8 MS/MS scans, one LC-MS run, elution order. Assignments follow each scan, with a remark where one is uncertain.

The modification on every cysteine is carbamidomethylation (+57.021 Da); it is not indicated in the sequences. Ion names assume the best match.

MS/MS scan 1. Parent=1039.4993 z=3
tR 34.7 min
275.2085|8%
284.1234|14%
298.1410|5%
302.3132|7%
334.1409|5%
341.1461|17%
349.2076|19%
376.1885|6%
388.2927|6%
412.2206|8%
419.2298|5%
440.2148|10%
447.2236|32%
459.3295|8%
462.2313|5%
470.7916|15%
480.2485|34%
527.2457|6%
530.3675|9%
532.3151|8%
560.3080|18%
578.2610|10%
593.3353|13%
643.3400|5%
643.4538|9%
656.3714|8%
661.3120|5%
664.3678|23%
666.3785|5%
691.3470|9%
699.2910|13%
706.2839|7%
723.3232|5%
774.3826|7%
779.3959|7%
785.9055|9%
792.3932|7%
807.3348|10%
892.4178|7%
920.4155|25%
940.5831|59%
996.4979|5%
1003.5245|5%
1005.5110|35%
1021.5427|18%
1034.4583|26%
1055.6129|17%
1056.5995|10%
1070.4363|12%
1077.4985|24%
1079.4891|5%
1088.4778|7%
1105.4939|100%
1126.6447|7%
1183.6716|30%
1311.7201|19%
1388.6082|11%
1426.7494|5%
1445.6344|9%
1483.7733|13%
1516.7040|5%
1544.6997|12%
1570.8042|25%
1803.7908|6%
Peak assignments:
y2 +KK: 275.2085
y3 +L: 388.2927
y4 +A: 459.3295
y5 +A: 530.3675
y6 +L: 643.4538
y9 +PAE: 940.5831
y9++: 470.7916
y10 +D: 1055.6129
y11 +A: 1126.6447
y12 +G: 1183.6716
y14 +GA: 1311.7201
y14++: 656.3714
y15 +D: 1426.7494
y16 +G: 1483.7733
y17 +S: 1570.8042
y17++: 785.9055
y22++: 1005.5110
b6: 706.2839
b7 +T: 807.3348
b8 +I: 920.4155
b9 +N: 1034.4583
b10 +A: 1105.4939
b13 +PGE: 1388.6082
b14 +G: 1445.6344
b14++: 723.3232
b15 +V: 1544.6997
b18 +SGD: 1803.7908
y22-H2O++: 996.4979
b10-NH3: 1088.4778
a8: 892.4178
a10: 1077.4985
a15: 1516.7040
internal PGE: 284.1234
internal PAE: 298.1410
internal PGEG: 341.1461
internal PGEGV: 440.2148
internal PGEGVS: 527.2457
Putative peptide: SMSRDETINAPGEGVSGDGAGADPAELAALKK as its M+2 isotope - probable
Calculated mass: 3113.4935 Da
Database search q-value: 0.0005

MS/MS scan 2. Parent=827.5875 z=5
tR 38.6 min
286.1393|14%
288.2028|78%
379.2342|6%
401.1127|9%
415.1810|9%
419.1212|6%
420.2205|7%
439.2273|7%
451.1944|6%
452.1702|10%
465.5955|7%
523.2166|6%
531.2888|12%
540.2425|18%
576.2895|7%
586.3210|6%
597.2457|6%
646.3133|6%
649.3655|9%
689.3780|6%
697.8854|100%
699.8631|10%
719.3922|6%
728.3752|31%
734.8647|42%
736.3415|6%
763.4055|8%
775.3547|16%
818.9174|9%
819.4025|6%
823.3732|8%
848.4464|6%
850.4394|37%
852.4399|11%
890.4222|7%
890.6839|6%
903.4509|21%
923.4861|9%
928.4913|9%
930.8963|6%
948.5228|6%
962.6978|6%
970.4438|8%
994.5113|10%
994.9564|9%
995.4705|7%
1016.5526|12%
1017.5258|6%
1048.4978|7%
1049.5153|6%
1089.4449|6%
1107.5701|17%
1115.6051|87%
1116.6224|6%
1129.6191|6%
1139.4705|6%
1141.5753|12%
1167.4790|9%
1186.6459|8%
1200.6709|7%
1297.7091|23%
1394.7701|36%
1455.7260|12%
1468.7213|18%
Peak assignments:
y2 +LR: 288.2028
y4 +QD: 531.2888
y5 +D: 646.3133
y6 +E: 775.3547
y7 +K: 903.4509
y8 +L: 1016.5526
y9 +L: 1129.6191
y10 +A: 1200.6709
y11 +P: 1297.7091
y11++: 649.3655
y12 +P: 1394.7701
y12++: 697.8854
y12+++: 465.5955
y13++ +M: 763.4055
y15++ +SS: 850.4394
y17++ +GV: 928.4913
y19++ +NQ: 1049.5153
b3 +GVE: 286.1393
b4 +E: 415.1810
b21++: 1167.4790
y12-NH3++: 689.3780
internal PPAL: 379.2342
internal EEC-H2O: 401.1127
internal EEC: 419.1212
internal PTCHT: 597.2457
Putative peptide: GVEECPTCHTPVGCIHAENQGVSSMPPALLKEDQDLR as its M+2 isotope - probable
Calculated mass: 4130.8918 Da
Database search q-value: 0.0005

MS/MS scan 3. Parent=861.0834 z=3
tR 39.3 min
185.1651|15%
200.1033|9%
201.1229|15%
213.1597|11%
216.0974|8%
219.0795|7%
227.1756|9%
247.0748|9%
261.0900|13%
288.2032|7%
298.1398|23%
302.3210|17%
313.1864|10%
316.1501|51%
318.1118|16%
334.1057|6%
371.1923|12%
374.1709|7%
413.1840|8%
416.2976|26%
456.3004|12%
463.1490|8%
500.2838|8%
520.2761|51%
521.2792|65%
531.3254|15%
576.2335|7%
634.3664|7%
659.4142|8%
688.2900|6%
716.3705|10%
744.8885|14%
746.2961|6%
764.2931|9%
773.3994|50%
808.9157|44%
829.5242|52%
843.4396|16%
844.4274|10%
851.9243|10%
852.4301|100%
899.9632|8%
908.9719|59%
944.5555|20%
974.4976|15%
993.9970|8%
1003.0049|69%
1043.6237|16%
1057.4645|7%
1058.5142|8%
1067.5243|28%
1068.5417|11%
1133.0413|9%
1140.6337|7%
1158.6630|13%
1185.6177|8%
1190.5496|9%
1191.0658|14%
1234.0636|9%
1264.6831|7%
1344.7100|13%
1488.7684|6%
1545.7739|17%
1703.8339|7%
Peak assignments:
y2 +IR: 288.2032
y3 +K: 416.2976
y4 +D: 531.3254
y5 +K: 659.4142
y7 +GL: 829.5242
y8 +D: 944.5555
y9 +V: 1043.6237
y10 +D: 1158.6630
y12 +GE: 1344.7100
y13++ +S: 716.3705
y14 +G: 1488.7684
y14++: 744.8885
y15 +G: 1545.7739
y15++: 773.3994
y16++ +A: 808.9157
y17 +S: 1703.8339
y17++: 852.4301
y18++ +L: 908.9719
y19++ +M: 974.4976
y20++ +G: 1003.0049
y21++ +E: 1067.5243
y22++ +M: 1133.0413
y23++ +D: 1190.5496
y24++ +S: 1234.0636
b2 +LS: 201.1229
b3 +D: 316.1501
b5 +ME: 576.2335
b7 +GM: 764.2931
y10-H2O: 1140.6337
y17-H2O++: 843.4396
y18-H2O++: 899.9632
y20-H2O++: 993.9970
y21-H2O++: 1058.5142
b3-H2O: 298.1398
b7-H2O: 746.2961
internal SAG: 216.0974
internal DM-CO: 219.0795
internal DM: 247.0748
internal ME: 261.0900
internal MEG: 318.1118
internal SDM: 334.1057
internal SDME: 463.1490
Putative peptide: LSDMEGMLSAGGSGEDVDGLKDKIR as its M+1 isotope - secure
Calculated mass: 2579.2207 Da
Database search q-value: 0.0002

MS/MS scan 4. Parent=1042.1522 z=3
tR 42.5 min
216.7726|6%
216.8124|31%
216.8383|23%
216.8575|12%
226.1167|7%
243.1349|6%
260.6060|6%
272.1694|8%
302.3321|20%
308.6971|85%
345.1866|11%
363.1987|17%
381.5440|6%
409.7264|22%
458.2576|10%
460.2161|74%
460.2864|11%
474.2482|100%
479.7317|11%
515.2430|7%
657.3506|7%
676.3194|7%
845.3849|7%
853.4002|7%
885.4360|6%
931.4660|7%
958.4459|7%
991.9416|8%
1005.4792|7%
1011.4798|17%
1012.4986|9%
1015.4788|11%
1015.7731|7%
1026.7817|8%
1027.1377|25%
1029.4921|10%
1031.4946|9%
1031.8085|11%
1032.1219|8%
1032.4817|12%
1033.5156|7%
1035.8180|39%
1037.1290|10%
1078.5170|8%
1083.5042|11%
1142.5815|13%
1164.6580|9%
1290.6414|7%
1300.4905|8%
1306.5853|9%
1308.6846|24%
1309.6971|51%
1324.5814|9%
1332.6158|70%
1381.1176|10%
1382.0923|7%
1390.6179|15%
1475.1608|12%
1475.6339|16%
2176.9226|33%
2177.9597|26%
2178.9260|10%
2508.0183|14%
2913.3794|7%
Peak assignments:
y4: 460.2864
y5++ +R: 308.6971
y7++ +SD: 409.7264
y8++ +E: 474.2482
y19++: 1083.5042
y24++: 1332.6158
b3 +STR: 345.1866
b4 +D: 460.2161
b8: 845.3849
b9 +I: 958.4459
b9++: 479.7317
b10 +A: 1029.4921
b10++: 515.2430
b11 +L: 1142.5815
b20: 2176.9226
b23 +ESD: 2508.0183
b27++: 1475.1608
y12-NH3: 1306.5853
y25-H2O++: 1381.1176
b10-H2O: 1011.4798
precursor-H2O+++: 1035.8180
Putative peptide: STRDPSSNIALFTCSYGGFDESDRATLR as its M+1 isotope - probable
Calculated mass: 3122.4363 Da
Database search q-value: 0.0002

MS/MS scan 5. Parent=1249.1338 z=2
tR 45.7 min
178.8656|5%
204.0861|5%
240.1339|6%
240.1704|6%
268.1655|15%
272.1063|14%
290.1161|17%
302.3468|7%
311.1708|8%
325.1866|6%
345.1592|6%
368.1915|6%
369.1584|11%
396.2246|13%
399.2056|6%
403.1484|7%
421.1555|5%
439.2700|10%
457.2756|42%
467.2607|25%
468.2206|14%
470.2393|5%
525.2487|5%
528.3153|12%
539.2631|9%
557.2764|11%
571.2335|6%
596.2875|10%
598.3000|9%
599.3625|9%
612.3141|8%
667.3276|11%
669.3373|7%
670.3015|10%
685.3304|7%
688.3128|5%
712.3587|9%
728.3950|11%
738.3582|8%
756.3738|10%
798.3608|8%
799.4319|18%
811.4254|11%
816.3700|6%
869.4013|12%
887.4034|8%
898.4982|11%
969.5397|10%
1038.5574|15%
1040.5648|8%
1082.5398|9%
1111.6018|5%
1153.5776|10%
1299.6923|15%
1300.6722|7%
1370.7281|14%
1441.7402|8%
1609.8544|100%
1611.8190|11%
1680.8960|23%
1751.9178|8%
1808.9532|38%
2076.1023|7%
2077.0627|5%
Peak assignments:
y5: 457.2756
y6 +A: 528.3153
y7 +A: 599.3625
y8 +E: 728.3950
y9 +A: 799.4319
y10 +V: 898.4982
y11 +A: 969.5397
y12 +A: 1040.5648
y13 +A: 1111.6018
y15 +ST: 1299.6923
y16 +A: 1370.7281
y17 +A: 1441.7402
y19 +PA: 1609.8544
y20 +A: 1680.8960
y21 +A: 1751.9178
y22 +G: 1808.9532
y25 +PAV: 2076.1023
y25++: 1038.5574
b3 +MAS: 290.1161
b4 +M: 421.1555
b7 +PAV: 688.3128
b9 +GA: 816.3700
b10 +A: 887.4034
b3-H2O: 272.1063
b4-H2O: 403.1484
b6-H2O: 571.2335
b7-H2O: 670.3015
b9-H2O: 798.3608
b10-H2O: 869.4013
internal AAP: 240.1339
internal PAV: 268.1655
internal AAPA: 311.1708
internal PAVG: 325.1866
internal PAVGA: 396.2246
internal MPAV: 399.2056
internal PAVGAA: 467.2607
Putative peptide: MASMPAVGAAPAAASTAAAVAEAAPAAAK as its M+1 isotope - secure
Calculated mass: 2495.2512 Da
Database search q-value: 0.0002

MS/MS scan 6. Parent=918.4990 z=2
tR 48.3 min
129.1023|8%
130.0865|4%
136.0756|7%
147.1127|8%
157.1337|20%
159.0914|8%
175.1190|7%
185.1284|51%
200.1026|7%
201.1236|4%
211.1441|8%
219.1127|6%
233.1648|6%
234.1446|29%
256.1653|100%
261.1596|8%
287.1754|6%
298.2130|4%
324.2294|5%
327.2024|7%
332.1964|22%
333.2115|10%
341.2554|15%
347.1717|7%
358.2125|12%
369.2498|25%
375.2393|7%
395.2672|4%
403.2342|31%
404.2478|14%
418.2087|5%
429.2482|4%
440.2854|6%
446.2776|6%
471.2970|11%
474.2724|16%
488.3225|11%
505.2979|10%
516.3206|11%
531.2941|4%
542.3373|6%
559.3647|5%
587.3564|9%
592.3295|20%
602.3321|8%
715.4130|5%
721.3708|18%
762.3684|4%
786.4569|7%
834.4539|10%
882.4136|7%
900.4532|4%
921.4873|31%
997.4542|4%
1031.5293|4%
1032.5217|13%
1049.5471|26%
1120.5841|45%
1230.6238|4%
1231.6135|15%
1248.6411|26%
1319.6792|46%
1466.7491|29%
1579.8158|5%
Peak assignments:
y1 +K: 147.1127
y2 +S: 234.1446
y3 +V: 333.2115
y4 +A: 404.2478
y5 +T: 505.2979
y6 +S: 592.3295
y7 +E: 721.3708
y8 +L: 834.4539
y9 +S: 921.4873
y10 +Q: 1049.5471
y11 +A: 1120.5841
y12 +Q: 1248.6411
y13 +A: 1319.6792
y14 +F: 1466.7491
b2 +AL: 185.1284
b3 +A: 256.1653
b4 +L: 369.2498
b5 +F: 516.3206
b6 +A: 587.3564
b7 +Q: 715.4130
b8 +A: 786.4569
y1-H2O: 129.1023
y1-NH3: 130.0865
y10-H2O: 1031.5293
y10-NH3: 1032.5217
y12-H2O: 1230.6238
y12-NH3: 1231.6135
a2: 157.1337
a4: 341.2554
a5: 488.3225
internal AQ: 200.1026
internal SL: 201.1236
internal FA: 219.1127
internal LF-CO: 233.1648
internal LF: 261.1596
internal LAL: 298.2130
internal ALF: 332.1964
internal FAQ: 347.1717
internal ALFA: 403.2342
internal FAQA: 418.2087
Putative peptide: ALALFAQAQSLESTAVSK as its M+1 isotope - secure
Calculated mass: 1833.9836 Da
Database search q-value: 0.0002

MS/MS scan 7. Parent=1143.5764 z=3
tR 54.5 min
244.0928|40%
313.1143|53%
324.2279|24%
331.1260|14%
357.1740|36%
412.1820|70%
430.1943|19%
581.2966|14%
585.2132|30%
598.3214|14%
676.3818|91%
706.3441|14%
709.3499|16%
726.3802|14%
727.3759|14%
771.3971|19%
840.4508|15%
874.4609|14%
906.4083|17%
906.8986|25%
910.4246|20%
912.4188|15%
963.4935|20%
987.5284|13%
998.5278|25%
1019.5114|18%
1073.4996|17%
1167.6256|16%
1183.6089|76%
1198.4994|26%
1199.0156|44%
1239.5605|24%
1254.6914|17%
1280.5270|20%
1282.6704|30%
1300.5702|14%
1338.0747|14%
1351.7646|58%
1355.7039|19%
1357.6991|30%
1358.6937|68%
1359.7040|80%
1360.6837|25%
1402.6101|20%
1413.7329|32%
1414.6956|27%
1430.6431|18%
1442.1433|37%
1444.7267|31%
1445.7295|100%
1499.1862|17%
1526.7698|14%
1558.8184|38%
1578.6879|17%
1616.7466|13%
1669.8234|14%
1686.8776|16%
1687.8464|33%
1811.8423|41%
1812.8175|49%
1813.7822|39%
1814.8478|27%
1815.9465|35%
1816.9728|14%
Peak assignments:
y6: 771.3971
y9 +GGI: 998.5278
y11 +GQ: 1183.6089
y12 +V: 1282.6704
y13 +M: 1413.7329
b13: 1414.6956
b19++: 1073.4996
Putative peptide: TTEMIVGVNRDPTWGPM(ox)IMVGQGGIYANYIK as its M+1 isotope - outside chance or TTEM(ox)IVGVNRDPTWGPMIMVGQGGIYANYIK as its M+1 isotope - outside chance or TTEMIVGVNRDPTWGPMIM(ox)VGQGGIYANYIK as its M+1 isotope - outside chance

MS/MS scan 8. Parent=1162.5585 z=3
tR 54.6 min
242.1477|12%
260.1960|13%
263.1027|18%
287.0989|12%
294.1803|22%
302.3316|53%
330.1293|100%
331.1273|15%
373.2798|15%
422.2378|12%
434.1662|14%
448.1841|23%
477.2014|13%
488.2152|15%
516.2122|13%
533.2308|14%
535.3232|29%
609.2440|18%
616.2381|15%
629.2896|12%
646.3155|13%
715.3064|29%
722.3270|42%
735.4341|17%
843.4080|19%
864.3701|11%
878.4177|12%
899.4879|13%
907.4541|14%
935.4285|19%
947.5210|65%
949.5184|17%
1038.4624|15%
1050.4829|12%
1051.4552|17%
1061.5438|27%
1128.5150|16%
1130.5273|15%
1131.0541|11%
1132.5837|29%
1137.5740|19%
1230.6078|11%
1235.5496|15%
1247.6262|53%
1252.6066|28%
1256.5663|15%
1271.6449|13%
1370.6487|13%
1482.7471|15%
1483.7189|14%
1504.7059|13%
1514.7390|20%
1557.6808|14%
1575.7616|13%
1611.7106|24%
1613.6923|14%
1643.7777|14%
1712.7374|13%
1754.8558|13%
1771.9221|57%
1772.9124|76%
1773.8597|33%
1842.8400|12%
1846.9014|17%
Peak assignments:
y2 +LK: 260.1960
y3 +I: 373.2798
y7: 899.4879
y9 +TH: 1137.5740
y10 +D: 1252.6066
y12 +YV: 1514.7390
b5: 616.2381
b6 +V: 715.3064
b7 +K: 843.4080
b10 +GDI: 1128.5150
b11++ +Q(deam): 629.2896
b12 +L: 1370.6487
b13 +L: 1483.7189
b14 +C: 1643.7777
b16 +AQ: 1842.8400
y14-NH3: 1754.8558
Putative peptide: HGYEEVKGDIQ(deam)LLCAQEYVDTHTFYDILK - probable
Calculated mass: 3484.6497 Da
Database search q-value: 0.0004

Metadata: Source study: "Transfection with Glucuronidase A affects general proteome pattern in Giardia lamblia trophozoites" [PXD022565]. Taxonomy: Giardia duodenalis assemblage B. The study tests how stable transfection with a plasmid expressing a foreign gene (E. coli glucuronidase A, GusA, with a puromycin resistance marker) changes the whole proteome of Giardia lamblia WBC6 trophozoites. Untransfected and GusA-transfected trophozoites were compared by label-free shotgun proteomics with three biological replicates each and three repeat injections. Conditions of this sample: strain: WBC6; material: trophozoites; genotype: wild type (untransfected); medium: modified TYI-S-33. Digestion of the proteins employed trypsin. MS2 spectra: HCD, acquired on Q Exactive HF.